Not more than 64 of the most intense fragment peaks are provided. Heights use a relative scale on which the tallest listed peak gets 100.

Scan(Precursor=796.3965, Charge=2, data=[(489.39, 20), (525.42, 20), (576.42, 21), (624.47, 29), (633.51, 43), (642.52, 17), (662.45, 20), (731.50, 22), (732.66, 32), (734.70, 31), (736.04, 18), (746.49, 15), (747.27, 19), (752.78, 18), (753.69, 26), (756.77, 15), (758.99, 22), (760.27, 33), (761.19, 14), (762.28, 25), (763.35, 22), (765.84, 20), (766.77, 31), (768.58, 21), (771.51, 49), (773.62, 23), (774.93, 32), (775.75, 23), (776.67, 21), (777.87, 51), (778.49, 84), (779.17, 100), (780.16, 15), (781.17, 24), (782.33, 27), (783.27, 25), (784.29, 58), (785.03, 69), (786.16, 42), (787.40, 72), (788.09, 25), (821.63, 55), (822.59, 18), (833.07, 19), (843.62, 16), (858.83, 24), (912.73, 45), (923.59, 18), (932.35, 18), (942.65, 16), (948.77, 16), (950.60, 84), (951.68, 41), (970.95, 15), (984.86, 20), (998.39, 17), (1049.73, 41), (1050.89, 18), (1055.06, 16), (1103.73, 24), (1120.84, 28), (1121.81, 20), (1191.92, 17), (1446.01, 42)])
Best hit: SIAEAAVESTGSNEVK
Confidence in the match: near certain, 99%
Mods: none; Formula: C65H110N18O28; Precursor error: +3.0 ppm; Matched intensity: 36%; Cleavages seen: 10 of 15; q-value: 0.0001; Measured neutral mass: 1590.778 Da; Order not shown by the fragments: S1-E4, N13-V15
Fragment matches: 489.39 -> y4 | 525.42 -> b6-18 or y10^2 | 576.42 -> y5 | 624.47 -> b7-18 | 633.51 -> y6 | 642.52 -> b7 | 734.70 -> y7 | 771.51 -> b8 | 787.40 -> precursor-18^2 | 821.63 -> y8 | 822.59 -> y8+i | 950.60 -> y9 | 951.68 -> y9+i | 1049.73 -> y10 | 1050.89 -> y10+i | 1103.73 -> b12 | 1120.84 -> y11 | 1121.81 -> y11+i | 1191.92 -> y12 | 1446.01 -> b15

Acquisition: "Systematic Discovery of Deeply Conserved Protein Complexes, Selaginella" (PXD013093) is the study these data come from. Source organism: Selaginella moellendorffii. Sample conditions: run type: fraction series; material: green tissue; extract: native protein extract, size exclusion chromatography; fraction: SEC fraction 20. Peptides were produced with trypsin as the protease. The spectra were recorded on Orbitrap Fusion Lumos. Fragment masses are of low resolution, good to about 0.5 m/z.